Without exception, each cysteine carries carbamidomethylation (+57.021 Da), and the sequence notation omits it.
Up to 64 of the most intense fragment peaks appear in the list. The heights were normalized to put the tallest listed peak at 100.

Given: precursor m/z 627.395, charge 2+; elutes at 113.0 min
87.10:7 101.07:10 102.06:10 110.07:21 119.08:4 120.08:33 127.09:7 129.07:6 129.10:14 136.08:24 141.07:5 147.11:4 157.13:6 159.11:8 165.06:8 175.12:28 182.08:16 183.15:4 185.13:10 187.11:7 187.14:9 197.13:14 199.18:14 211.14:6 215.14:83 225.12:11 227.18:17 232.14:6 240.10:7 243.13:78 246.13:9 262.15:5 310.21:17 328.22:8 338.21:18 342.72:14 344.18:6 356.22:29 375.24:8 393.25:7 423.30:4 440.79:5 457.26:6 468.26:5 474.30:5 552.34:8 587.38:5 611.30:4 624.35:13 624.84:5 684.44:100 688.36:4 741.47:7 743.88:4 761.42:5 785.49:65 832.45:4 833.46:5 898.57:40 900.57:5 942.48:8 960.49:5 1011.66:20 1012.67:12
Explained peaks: {"a1": 102.06, "y1": 175.12, "internal PL-CO": 183.15, "internal LL-CO": 199.18, "internal PL": 211.14, "a2": 215.14, "b2-H2O": 225.12, "internal LL": 227.18, "b2": 243.13, "y2": 262.15, "internal PLV": 310.21, "a3": 328.22, "b3-H2O": 338.21, "y6^2": 342.72, "b3": 356.22, "y3": 375.24, "y7^2": 393.25, "internal PLVI": 423.30, "y8-H2O^2": 440.79, "y4": 474.30, "b5-H2O": 552.34, "y5": 587.38, "y6": 684.44, "y7": 785.49, "y8": 898.57, "y9": 1011.66}
Proposed peptides:
1) ELLLTPLVISR (99%)
Chemical formula: C58H104N14O16; Calculated mass: 1252.7755 Da; Share of listed intensity explained: 65%; Cleavages seen: 9 of 10; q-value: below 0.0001; Protein match: Actin-related protein 2/3 complex subunit 4 (NEMVEDRAFT_v1g236559, A7RRG4); Observed mass: 1252.775 Da

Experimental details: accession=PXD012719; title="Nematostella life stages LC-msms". Origin (species): Nematostella vectensis. The proteins underwent trypsin digestion. Instrument: Q Exactive (fragmentation by HCD).